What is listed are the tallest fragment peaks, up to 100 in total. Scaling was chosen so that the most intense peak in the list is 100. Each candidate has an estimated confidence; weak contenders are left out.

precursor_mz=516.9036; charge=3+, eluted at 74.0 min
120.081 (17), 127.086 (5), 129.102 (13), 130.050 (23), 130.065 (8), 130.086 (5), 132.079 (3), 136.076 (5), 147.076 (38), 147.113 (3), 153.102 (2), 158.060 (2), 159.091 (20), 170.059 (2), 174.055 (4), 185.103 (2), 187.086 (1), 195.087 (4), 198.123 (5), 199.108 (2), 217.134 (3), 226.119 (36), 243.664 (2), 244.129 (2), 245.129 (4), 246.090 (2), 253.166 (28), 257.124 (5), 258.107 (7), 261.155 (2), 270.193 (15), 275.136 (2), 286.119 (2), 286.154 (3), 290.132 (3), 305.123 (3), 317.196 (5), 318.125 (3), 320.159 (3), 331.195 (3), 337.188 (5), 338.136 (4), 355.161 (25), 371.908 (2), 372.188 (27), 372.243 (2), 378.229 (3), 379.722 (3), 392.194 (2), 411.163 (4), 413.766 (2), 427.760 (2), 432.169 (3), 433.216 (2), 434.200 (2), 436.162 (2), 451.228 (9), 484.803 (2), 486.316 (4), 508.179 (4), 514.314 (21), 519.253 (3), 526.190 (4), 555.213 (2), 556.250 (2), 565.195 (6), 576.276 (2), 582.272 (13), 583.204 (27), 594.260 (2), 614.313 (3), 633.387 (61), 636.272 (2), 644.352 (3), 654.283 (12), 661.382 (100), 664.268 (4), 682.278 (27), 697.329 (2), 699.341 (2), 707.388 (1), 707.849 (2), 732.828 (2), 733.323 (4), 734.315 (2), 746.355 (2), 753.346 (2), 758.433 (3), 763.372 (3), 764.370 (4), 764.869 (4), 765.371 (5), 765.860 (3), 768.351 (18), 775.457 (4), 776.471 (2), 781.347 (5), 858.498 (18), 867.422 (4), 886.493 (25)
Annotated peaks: 147.113: y1 +K; 337.188: y2 +W(+3.99); 451.228: y3 +N; 226.119: y3^2+; 582.272: y4 +M; 768.351: y5 +W; 867.422: y6 +V; 195.087: b2 +HG; 411.163: b4 +TD; 526.190: b5 +D; 583.204: b6 +G; 682.278: b7 +V; 781.347: b8 +V; 129.102: y1-18; 130.086: y1-17; 320.159: y2-17; 434.200: y3-17; 508.179: b5-18; 565.195: b6-18; 664.268: b7-18; 555.213: a6; 654.283: a7; 432.169: int(WMN); 436.162: int(MNW(+3.99)); 159.091: imm. W
Candidate sequences:
1. HGTDDGVVWMNW(+3.99)K | 90%
Mods: oxidation to kynurenine on W12; Mass error: +4.0 ppm; Backbone bonds with an ion: 10 of 12; Organism: Homo sapiens

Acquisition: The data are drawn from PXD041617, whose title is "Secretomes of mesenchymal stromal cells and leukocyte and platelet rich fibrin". The biological material was derived from Homo sapiens. Conditions of this sample: material: L-PRF conditioned medium; extract: conditioned medium, 3 kDa ultrafiltration. Proteins were subjected to digestion with trypsin. Mass spectrometer: LTQ Orbitrap Elite. Fragmentation method: HCD.